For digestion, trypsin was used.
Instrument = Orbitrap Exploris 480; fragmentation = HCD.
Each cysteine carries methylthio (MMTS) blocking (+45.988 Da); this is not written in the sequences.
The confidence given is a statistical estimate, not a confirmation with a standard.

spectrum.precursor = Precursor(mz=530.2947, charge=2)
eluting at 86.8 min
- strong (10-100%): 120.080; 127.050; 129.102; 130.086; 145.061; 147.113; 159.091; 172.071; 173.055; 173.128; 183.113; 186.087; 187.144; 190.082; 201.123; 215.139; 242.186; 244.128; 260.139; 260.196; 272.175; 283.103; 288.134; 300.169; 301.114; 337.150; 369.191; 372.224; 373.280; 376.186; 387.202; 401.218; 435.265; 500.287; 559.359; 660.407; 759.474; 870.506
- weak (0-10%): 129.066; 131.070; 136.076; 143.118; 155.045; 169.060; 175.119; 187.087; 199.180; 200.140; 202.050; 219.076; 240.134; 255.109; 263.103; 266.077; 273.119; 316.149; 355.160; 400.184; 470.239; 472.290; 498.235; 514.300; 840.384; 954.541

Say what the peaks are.
  147.11 y1
  260.20 y2
  373.28 y3
  559.36 y4
  660.41 y5
  759.47 y6
  173.06 b2
  301.11 b3
  400.18 b4
  129.10 y1-H2O
  130.09 y1-NH3
  242.19 y2-H2O
  870.51 y7-NH3
  435.27 y7-H2O++
  155.05 b2-H2O
  283.10 b3-H2O
  145.06 a2
  273.12 a3
  173.13 int VT-CO
  183.11 int VT-H2O
  186.09 int GQ
  201.12 int VT
  260.14 int TW-CO
  272.18 int WI-CO
  288.13 int TW
  300.17 int WI
  369.19 int VTW-H2O
  387.20 int VTW
  401.22 int TWI
  500.29 int VTWI
  514.30 int TWIL
  159.09 imm W

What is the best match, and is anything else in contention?
DGQVTWILK
How sure: confident

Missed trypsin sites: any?
Zero missed sites.

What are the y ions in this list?
y1, y2, y3, y4, y5 and y6.